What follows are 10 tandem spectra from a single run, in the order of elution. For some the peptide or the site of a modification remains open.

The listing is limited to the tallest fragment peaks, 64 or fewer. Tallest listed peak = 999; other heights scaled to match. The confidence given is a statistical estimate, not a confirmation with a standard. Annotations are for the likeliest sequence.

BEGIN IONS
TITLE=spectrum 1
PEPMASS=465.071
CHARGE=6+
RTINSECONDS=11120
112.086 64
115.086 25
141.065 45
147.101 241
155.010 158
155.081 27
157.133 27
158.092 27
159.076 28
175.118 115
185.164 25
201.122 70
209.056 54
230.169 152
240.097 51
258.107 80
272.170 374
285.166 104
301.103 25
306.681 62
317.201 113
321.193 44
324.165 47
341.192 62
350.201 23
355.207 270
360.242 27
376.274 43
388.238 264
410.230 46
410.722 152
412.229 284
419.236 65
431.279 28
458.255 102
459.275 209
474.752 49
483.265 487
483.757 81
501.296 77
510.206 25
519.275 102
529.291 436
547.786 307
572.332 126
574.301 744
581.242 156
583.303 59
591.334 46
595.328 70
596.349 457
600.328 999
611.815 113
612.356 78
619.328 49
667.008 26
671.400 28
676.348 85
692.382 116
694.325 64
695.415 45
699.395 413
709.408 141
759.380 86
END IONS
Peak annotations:
| m/z | ion |
|---|---|
| 175.118 | y1 |
| 272.170 | y2 |
| 612.356 | y5 |
| 306.681 | y5 2+ |
| 709.408 | y6 |
| 355.207 | y6 2+ |
| 419.236 | y7 2+ |
| 483.757 | y8 2+ |
| 519.275 | y9 2+ |
| 547.786 | y10 2+ |
| 583.303 | y11 2+ |
| 611.815 | y12 2+ |
| 317.201 | b1 |
| 388.238 | b2 |
| 459.275 | b3 |
| 574.301 | b4 |
| 158.092 | y1-NH3 |
| 595.328 | y5-NH3 |
| 692.382 | y6-NH3 |
| 410.230 | y7-H2O 2+ |
| 410.722 | y7-NH3 2+ |
| 474.752 | y8-H2O 2+ |
| 360.242 | a2 |
| 431.279 | a3 |
| 141.065 | internal GT-H2O |
| 159.076 | internal GT |
| 240.097 | internal EQ-H2O |
| 258.107 | internal EQ |
| 285.166 | internal GAR |
| 341.192 | internal PSR |
| 112.086 | immonium R-NH3 |
| 230.169 | cleaved tag |
What it could be: {"(+229.16)-SAADLGARPPS(+79.97)AGTGAGAEQPPSRPR isolated at M+2": "55%", "(+229.16)-SAADLGARPPSAGT(+79.97)GAGAEQPPSRPR isolated at M+2": "45%"}
The fragments leave the site open.

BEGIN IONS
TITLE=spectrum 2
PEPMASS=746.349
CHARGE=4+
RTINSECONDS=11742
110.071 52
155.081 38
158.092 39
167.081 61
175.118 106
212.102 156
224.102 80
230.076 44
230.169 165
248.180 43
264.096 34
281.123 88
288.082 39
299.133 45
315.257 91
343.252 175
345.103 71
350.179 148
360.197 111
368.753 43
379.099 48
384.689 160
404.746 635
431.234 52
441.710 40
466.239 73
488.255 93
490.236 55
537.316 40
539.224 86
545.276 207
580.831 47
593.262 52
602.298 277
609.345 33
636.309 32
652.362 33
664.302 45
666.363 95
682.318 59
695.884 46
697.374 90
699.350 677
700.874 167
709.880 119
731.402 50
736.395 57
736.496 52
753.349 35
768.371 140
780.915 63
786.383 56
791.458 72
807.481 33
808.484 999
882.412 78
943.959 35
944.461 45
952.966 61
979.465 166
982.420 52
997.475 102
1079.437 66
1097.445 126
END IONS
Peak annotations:
| m/z | ion |
|---|---|
| 175.118 | y1 |
| 360.197 | y4 |
| 431.234 | y5 |
| 488.255 | y6 |
| 545.276 | y7 |
| 602.298 | y8 |
| 699.350 | y9 |
| 350.179 | y9 2+ |
| 539.224 | y12 2+ |
| 343.252 | b1 |
| 808.484 | b5 |
| 404.746 | b5 2+ |
| 537.316 | b8 2+ |
| 580.831 | b9 2+ |
| 609.345 | b10 2+ |
| 666.363 | b12 2+ |
| 709.880 | b13 2+ |
| 780.915 | b15 2+ |
| 952.966 | b19 2+ |
| 158.092 | y1-NH3 |
| 682.318 | y9-NH3 |
| 768.371 | y10-H3PO4 |
| 384.689 | y10-H3PO4 2+ |
| 882.412 | y11-H3PO4 |
| 441.710 | y11-H3PO4 2+ |
| 979.465 | y12-H3PO4 |
| 490.236 | y12-H3PO4 2+ |
| 791.458 | b5-NH3 |
| 700.874 | b13-H2O 2+ |
| 736.395 | b14-H2O 2+ |
| 943.959 | b19-H2O 2+ |
| 315.257 | a1 |
| 155.081 | internal PG |
| 212.102 | internal PN |
| 230.076 | internal GGD |
| 288.082 | internal GDD |
| 345.103 | internal GGDD |
| 379.099 | internal PNS(+79.97) |
| 466.239 | internal PRPD |
| 230.169 | cleaved tag |
| 944.461 | b19-H2O 2+ iso1 |
What it could be: {"(+229.16)-IPRPDPPASGGGSAAGGDDPNS(+79.97)PGGGAGGAR isolated at M+1": "99%"}
Chemical formula: C116[13C]4H191N39[15N]O47P
Intensity explained: 82%

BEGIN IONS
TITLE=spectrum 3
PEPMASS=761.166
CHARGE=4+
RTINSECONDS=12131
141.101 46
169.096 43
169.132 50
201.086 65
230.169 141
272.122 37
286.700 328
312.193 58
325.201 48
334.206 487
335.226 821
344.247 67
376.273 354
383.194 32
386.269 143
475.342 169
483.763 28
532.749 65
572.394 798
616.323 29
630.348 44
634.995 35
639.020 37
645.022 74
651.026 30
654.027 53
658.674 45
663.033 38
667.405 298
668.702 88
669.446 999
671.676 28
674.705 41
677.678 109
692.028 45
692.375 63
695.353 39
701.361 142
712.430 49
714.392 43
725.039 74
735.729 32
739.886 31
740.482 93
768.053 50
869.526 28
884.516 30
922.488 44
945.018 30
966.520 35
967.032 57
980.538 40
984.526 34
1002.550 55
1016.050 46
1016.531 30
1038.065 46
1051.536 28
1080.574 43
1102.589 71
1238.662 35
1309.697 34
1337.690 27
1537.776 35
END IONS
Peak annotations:
| m/z | ion |
|---|---|
| 376.273 | y1 |
| 475.342 | y2 |
| 572.394 | y3 |
| 286.700 | y3 2+ |
| 669.446 | y4 |
| 335.226 | y4 2+ |
| 740.482 | y5 |
| 869.526 | y6 |
| 386.269 | b1 |
| 383.194 | b4 2+ |
| 532.749 | b7 2+ |
| 739.886 | b9 2+ |
| 634.995 | b15 3+ |
| 658.674 | b16 3+ |
| 677.678 | b17 3+ |
| 1051.536 | b18 2+ |
| 701.361 | b18 3+ |
| 725.039 | b19 3+ |
| 768.053 | b20 3+ |
| 667.405 | b4-H3PO4 |
| 334.206 | b4-H3PO4 2+ |
| 966.520 | b7-H3PO4 |
| 483.763 | b7-H3PO4 2+ |
| 967.032 | b17-H3PO4 2+ |
| 1002.550 | b18-H3PO4 2+ |
| 1038.065 | b19-H3PO4 2+ |
| 1102.589 | b20-H3PO4 2+ |
| 141.101 | internal AP-CO |
| 169.096 | internal AP |
| 201.086 | internal AE |
| 272.122 | internal AAE |
| 714.392 | internal PSN(+0.98)GK(+229.16) |
| 230.169 | cleaved tag |
What it could be: {"(+229.16)-RPT(+79.97)TPSN(+0.98)GK(+229.16)PGAAAGAGAAEAPPVK(+229.16)": "90%"}
Chemical formula: C121[13C]12H221N33[15N]3O42P
Intensity explained: 81%

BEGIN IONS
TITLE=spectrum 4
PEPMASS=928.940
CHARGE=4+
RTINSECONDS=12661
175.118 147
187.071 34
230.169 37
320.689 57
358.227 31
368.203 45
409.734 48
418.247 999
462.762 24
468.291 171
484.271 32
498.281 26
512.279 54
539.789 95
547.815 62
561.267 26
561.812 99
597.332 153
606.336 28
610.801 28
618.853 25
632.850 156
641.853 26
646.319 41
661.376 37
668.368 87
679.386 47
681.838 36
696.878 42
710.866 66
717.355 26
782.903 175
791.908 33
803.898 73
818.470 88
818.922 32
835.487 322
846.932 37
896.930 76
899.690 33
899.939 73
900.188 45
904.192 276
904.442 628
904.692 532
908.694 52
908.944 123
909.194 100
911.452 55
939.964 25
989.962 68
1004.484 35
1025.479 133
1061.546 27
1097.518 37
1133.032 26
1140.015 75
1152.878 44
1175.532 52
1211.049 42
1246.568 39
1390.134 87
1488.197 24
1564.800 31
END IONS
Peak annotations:
| m/z | ion |
|---|---|
| 175.118 | y1 |
| 468.291 | y4 |
| 835.487 | y7 |
| 418.247 | y7 2+ |
| 539.789 | y10 2+ |
| 710.866 | y14 2+ |
| 803.898 | y16 2+ |
| 896.930 | y18 2+ |
| 989.962 | y20 2+ |
| 1025.479 | y21 2+ |
| 1140.015 | y24 2+ |
| 1175.532 | y25 2+ |
| 1211.049 | y26 2+ |
| 1246.568 | y27 2+ |
| 358.227 | b1 |
| 561.267 | b9 2+ |
| 610.801 | b10 2+ |
| 646.319 | b11 2+ |
| 681.838 | b12 2+ |
| 717.355 | b13 2+ |
| 409.734 | y7-NH3 2+ |
| 1061.546 | y10-NH3 |
| 484.271 | b3-H3PO4 |
| 320.689 | b4-H3PO4 2+ |
| 512.279 | b9-H3PO4 2+ |
| 561.812 | b10-H3PO4 2+ |
| 597.332 | b11-H3PO4 2+ |
| 632.850 | b12-H3PO4 2+ |
| 668.368 | b13-H3PO4 2+ |
| 696.878 | b14-H3PO4 2+ |
| 1564.800 | b16-H3PO4 |
| 782.903 | b16-H3PO4 2+ |
| 846.932 | b18-H3PO4 2+ |
| 911.452 | b19-H3PO4 2+ |
| 939.964 | b20-H3PO4 2+ |
| 1004.484 | b21-H3PO4 2+ |
| 1097.518 | b23-H3PO4 2+ |
| 1133.032 | b24-H3PO4 2+ |
| 1390.134 | b30-H3PO4 2+ |
| 904.192 | parent-H3PO4 4+ |
| 187.071 | internal DA |
| 368.203 | internal PNR |
| 661.376 | internal PNRPPV |
| 230.169 | cleaved tag |
| 904.442 | parent-H3PO4 4+ iso1 |
| 904.692 | parent-H3PO4 4+ iso2 |
What it could be: {"(+229.16)-QGS(+79.97)RPGSAAVAAAGGDAGEGEGEAAAEGADPNRPPVR isolated at M+1": "95%"}
Chemical formula: C145[13C]4H241N49[15N]O59P
Intensity explained: 86%

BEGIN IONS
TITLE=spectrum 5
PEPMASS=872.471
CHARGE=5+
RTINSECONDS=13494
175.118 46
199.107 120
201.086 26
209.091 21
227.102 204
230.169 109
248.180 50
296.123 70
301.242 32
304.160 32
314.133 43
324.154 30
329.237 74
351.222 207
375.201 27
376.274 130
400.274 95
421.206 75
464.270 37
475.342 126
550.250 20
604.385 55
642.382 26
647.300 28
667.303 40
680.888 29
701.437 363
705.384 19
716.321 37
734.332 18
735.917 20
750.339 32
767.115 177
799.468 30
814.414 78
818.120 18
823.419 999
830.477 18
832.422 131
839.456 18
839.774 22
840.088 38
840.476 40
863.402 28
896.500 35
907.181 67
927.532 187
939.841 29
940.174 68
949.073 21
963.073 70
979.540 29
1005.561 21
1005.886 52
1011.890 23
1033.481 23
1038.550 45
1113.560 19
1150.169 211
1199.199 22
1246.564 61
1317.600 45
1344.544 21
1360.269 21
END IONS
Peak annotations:
| m/z | ion |
|---|---|
| 376.274 | y1 |
| 475.342 | y2 |
| 604.385 | y3 |
| 701.437 | y4 |
| 351.222 | y4 2+ |
| 830.477 | y5 |
| 927.532 | y6 |
| 464.270 | y6 2+ |
| 840.476 | b5 |
| 1113.560 | b8 |
| 735.917 | b9 2+ |
| 963.073 | b11 2+ |
| 642.382 | b11 3+ |
| 939.841 | b19 3+ |
| 1150.169 | b15-H3PO4 2+ |
| 1360.269 | b19-H3PO4 2+ |
| 296.123 | internal PES-H2O |
| 314.133 | internal PES |
| 324.154 | internal PPE |
| 421.206 | internal PPPE |
| 550.250 | internal PPEPE |
| 647.300 | internal PPPEPE |
| 230.169 | cleaved tag |
| 940.174 | b19 3+ iso1 |
What it could be: {"(+229.16)-LREPDEGSK(+229.16)PK(+229.16)PPPT(+79.97)PPPEPESVAEPEPEVK(+229.16) isolated at M+2": "85%"}
Chemical formula: C181[13C]16H316N41[15N]4O62P
Intensity explained: 41%

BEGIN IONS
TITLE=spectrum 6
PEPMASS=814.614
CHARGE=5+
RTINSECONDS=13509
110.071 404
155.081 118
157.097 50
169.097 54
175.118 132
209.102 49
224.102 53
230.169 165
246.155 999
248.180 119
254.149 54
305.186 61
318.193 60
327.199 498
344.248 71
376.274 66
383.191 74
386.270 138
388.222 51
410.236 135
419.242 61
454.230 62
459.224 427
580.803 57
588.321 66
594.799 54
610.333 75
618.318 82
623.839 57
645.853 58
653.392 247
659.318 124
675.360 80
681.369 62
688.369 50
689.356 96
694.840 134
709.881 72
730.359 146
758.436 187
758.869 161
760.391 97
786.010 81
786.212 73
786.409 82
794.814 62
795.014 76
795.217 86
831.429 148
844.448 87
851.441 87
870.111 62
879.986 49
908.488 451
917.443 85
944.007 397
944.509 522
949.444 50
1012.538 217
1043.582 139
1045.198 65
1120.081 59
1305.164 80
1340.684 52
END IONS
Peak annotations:
| m/z | ion |
|---|---|
| 175.118 | y1 |
| 246.155 | y2 |
| 618.318 | y6 |
| 689.356 | y7 |
| 760.391 | y8 |
| 831.429 | y9 |
| 944.509 | y10 |
| 1043.582 | y11 |
| 758.436 | y13 2+ |
| 879.986 | y16 2+ |
| 908.488 | y17 2+ |
| 944.007 | y18 2+ |
| 1012.538 | y19 2+ |
| 675.360 | y19 3+ |
| 1120.081 | y21 2+ |
| 870.111 | y26 3+ |
| 386.270 | b1 |
| 594.799 | b9 2+ |
| 659.318 | b10 2+ |
| 694.840 | b11 2+ |
| 730.359 | b12 2+ |
| 758.869 | b13 2+ |
| 653.392 | b4-H3PO4 |
| 327.199 | b4-H3PO4 2+ |
| 917.443 | b6-H2O |
| 419.242 | b6-H3PO4 2+ |
| 459.224 | b6-H2O 2+ |
| 610.333 | b10-H3PO4 2+ |
| 645.853 | b11-H3PO4 2+ |
| 681.369 | b12-H3PO4 2+ |
| 709.881 | b13-H3PO4 2+ |
| 949.444 | b18-H2O 2+ |
| 155.081 | internal PG |
| 157.097 | internal GV |
| 209.102 | internal HA |
| 254.149 | internal PGV |
| 383.191 | internal PGVE |
| 454.230 | internal PGVEA |
| 588.321 | internal DK(+229.16)D |
| 110.071 | immonium H |
| 230.169 | cleaved tag |
What it could be: {"(+229.16)-RPTS(+79.97)PSPGVEAAGPSGASQHAGAGDK(+229.16)DVLAAAGVTDAR isolated at M+2": "90%", "(+229.16)-RPT(+79.97)SPSPGVEAAGPSGASQHAGAGDK(+229.16)DVLAAAGVTDAR isolated at M+2": "5%"}
The fragments leave the site open.
Chemical formula: C162[13C]8H279N50[15N]2O61P
Intensity explained: 81%

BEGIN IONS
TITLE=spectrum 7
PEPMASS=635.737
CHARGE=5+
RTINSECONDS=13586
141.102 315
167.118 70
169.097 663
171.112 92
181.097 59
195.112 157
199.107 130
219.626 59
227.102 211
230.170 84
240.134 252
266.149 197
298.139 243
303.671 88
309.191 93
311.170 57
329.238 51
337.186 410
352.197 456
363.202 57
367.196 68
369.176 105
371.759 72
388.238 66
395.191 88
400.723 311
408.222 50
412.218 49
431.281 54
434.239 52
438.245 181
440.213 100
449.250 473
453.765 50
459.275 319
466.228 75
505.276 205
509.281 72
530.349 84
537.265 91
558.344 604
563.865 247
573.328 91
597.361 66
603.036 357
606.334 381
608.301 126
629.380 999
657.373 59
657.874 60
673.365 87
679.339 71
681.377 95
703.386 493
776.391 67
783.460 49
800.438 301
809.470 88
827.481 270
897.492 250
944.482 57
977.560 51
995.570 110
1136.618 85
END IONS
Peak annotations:
| m/z | ion |
|---|---|
| 388.238 | b2 |
| 459.275 | b3 |
| 558.344 | b4 |
| 629.380 | b5 |
| 827.481 | b7 |
| 995.570 | b9 |
| 438.245 | y4-H3PO4 |
| 219.626 | y4-H3PO4 2+ |
| 509.281 | y5-H3PO4 |
| 606.334 | y6-H3PO4 |
| 303.671 | y6-H3PO4 2+ |
| 703.386 | y7-H3PO4 |
| 352.197 | y7-H3PO4 2+ |
| 800.438 | y8-H3PO4 |
| 400.723 | y8-H3PO4 2+ |
| 897.492 | y9-H3PO4 |
| 449.250 | y9-H3PO4 2+ |
| 1136.618 | y12-H3PO4 |
| 809.470 | b7-H2O |
| 977.560 | b9-H2O |
| 431.281 | a3 |
| 530.349 | a4 |
| 141.102 | internal AP-CO |
| 167.118 | internal PP-CO |
| 169.097 | internal AP |
| 171.112 | internal AV |
| 181.097 | internal PT-H2O |
| 195.112 | internal PP |
| 199.107 | internal PT |
| 227.102 | internal PE |
| 240.134 | internal APA |
| 266.149 | internal PAP |
| 298.139 | internal APE |
| 311.170 | internal AAAP |
| 337.186 | internal PAPA |
| 363.202 | internal APPP |
| 367.196 | internal APTP |
| 369.176 | internal APEA |
| 395.191 | internal PAPE |
| 434.239 | internal PAPAP |
| 440.213 | internal PEAAA |
| 466.228 | internal PAPEA |
| 505.276 | internal PAPAPA |
| 537.265 | internal PAPEAA |
| 230.170 | cleaved tag |
What it could be: {"(+229.16)-ASAVAPTPAPAPAPAPEAAAPAAPPPPAPPS(+79.97)R isolated at M+2": "90%"}
Chemical formula: C138[13C]4H224N36[15N]O43P
Intensity explained: 84%

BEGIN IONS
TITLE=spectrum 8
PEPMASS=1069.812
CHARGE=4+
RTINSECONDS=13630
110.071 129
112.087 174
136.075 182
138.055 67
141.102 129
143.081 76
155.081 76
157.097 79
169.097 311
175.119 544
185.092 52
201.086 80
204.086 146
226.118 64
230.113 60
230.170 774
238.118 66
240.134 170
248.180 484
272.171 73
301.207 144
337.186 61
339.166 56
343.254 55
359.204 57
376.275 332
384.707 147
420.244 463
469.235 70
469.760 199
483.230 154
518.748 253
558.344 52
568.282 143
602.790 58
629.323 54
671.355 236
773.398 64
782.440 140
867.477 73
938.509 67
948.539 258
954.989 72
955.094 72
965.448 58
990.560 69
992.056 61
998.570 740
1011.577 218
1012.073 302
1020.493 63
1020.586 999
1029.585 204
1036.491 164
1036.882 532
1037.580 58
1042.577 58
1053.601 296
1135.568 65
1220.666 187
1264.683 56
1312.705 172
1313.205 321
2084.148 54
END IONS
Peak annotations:
| m/z | ion |
|---|---|
| 175.119 | y1 |
| 359.204 | y3 |
| 1053.601 | y10 |
| 948.539 | y16 2+ |
| 992.056 | y17 2+ |
| 2084.148 | y18 |
| 1042.577 | y18 2+ |
| 1220.666 | y22 2+ |
| 1312.705 | y24 2+ |
| 301.207 | b1 |
| 965.448 | b7 |
| 1036.491 | b8 |
| 1135.568 | b9 |
| 671.355 | b5-H3PO4 |
| 867.477 | b7-H3PO4 |
| 938.509 | b8-H3PO4 |
| 1037.580 | b9-H3PO4 |
| 230.113 | internal SAA |
| 112.087 | immonium R-NH3 |
| 230.170 | cleaved tag |
| 1313.205 | y24 2+ iso1 |
What it could be: {"(+229.16)-ATEAS(+79.97)PVAVSAAAESPSPASTTSPSEATK(+229.16)PTVVVAQPSR isolated at M+1": "85%"}
Chemical formula: C174[13C]8H303N46[15N]2O67P
Intensity explained: 33%

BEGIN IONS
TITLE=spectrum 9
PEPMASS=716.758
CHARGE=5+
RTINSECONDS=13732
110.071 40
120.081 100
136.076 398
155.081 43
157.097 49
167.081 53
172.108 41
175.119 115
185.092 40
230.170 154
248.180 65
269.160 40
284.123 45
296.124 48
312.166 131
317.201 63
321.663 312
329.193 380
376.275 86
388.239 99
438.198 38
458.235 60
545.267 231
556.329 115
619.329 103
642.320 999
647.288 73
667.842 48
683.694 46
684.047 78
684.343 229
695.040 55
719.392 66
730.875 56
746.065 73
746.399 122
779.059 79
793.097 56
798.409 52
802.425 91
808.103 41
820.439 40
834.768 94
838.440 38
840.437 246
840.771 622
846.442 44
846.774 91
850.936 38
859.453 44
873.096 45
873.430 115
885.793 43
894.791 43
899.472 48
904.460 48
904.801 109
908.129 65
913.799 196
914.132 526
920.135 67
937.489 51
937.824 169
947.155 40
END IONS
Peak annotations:
| m/z | ion |
|---|---|
| 175.119 | y1 |
| 329.193 | y3 |
| 458.235 | y4 |
| 545.267 | y5 |
| 642.320 | y6 |
| 321.663 | y6 2+ |
| 798.409 | y8 |
| 317.201 | b1 |
| 388.239 | b2 |
| 556.329 | b4 |
| 719.392 | b5 |
| 820.439 | b6 |
| 619.329 | b10 2+ |
| 873.096 | b24 3+ |
| 312.166 | y3-NH3 |
| 873.430 | y18-NH3 2+ |
| 802.425 | b6-H2O |
| 730.875 | b13-H3PO4 2+ |
| 859.453 | b15-H3PO4 2+ |
| 155.081 | internal PG |
| 157.097 | internal GV |
| 167.081 | internal PS-H2O |
| 185.092 | internal PS |
| 284.123 | internal PAD |
| 438.198 | internal PGPAD |
| 120.081 | immonium F |
| 136.076 | immonium Y |
| 230.170 | cleaved tag |
What it could be: {"(+229.16)-SAPAYTFGGRPGS(+79.97)TRPPLGPGPADYGVPSEPGR isolated at M+2": "75%", "(+229.16)-SAPAYTFGGRPGST(+79.97)RPPLGPGPADYGVPSEPGR isolated at M+2": "20%"}
The fragments leave the site open.

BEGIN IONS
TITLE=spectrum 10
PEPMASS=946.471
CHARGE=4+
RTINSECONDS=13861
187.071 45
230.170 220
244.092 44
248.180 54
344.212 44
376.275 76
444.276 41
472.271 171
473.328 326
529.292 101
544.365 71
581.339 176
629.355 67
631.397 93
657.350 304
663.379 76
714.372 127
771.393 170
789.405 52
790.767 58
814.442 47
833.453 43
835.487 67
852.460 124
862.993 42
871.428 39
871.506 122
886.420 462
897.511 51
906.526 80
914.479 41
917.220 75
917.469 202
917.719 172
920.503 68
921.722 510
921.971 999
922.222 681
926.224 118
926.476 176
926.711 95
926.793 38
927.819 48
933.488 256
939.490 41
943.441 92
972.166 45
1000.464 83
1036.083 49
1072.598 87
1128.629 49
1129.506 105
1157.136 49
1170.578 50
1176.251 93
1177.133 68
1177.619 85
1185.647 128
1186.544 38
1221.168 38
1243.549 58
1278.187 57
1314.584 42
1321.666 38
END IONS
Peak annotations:
| m/z | ion |
|---|---|
| 376.275 | y1 |
| 473.328 | y2 |
| 544.365 | y3 |
| 631.397 | y4 |
| 835.487 | y6 |
| 906.526 | y7 |
| 1170.578 | y9 |
| 1177.619 | y20 2+ |
| 344.212 | b2 |
| 472.271 | b3 |
| 529.292 | b4 |
| 657.350 | b5 |
| 714.372 | b6 |
| 771.393 | b7 |
| 886.420 | b8 |
| 943.441 | b9 |
| 1000.464 | b10 |
| 1129.506 | b11 |
| 1243.549 | b13 |
| 1314.584 | b14 |
| 871.428 | b27 3+ |
| 1072.598 | y9-H3PO4 |
| 663.379 | y11-H3PO4 2+ |
| 871.506 | y14-H3PO4 2+ |
| 1036.083 | y17-H3PO4 2+ |
| 1128.629 | y20-H3PO4 2+ |
| 1157.136 | y21-H3PO4 2+ |
| 1185.647 | y22-H3PO4 2+ |
| 1221.168 | y23-H3PO4 2+ |
| 1278.187 | y25-H3PO4 2+ |
| 444.276 | a3 |
| 629.355 | a5 |
| 921.722 | parent-H3PO4 4+ |
| 187.071 | internal GE |
| 244.092 | internal GGE |
| 230.170 | cleaved tag |
| 921.971 | parent-H3PO4 4+ iso1 |
| 922.222 | parent-H3PO4 4+ iso2 |
What it could be: {"(+229.16)-GGQGQGGDGGEGGAGGGGATLDIFRPRPS(+79.97)AGFSAPK(+229.16) isolated at M+1": "99%"}
Chemical formula: C152[13C]8H252N47[15N]2O55P
Intensity explained: 72%

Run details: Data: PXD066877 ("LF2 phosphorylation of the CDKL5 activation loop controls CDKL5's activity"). The sample analysed here came from Chlamydomonas reinhardtii. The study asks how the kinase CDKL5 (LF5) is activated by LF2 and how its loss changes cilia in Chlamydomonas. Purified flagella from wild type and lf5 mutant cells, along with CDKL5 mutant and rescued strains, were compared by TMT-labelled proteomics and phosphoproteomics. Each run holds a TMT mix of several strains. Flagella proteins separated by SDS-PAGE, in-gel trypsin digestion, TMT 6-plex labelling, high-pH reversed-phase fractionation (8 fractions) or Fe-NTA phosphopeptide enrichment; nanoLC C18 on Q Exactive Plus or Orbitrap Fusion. Conditions of this sample: method: TMT 6-plex, Q Exactive Plus. Peptides were generated by digestion with trypsin. Fragmentation technique: HCD.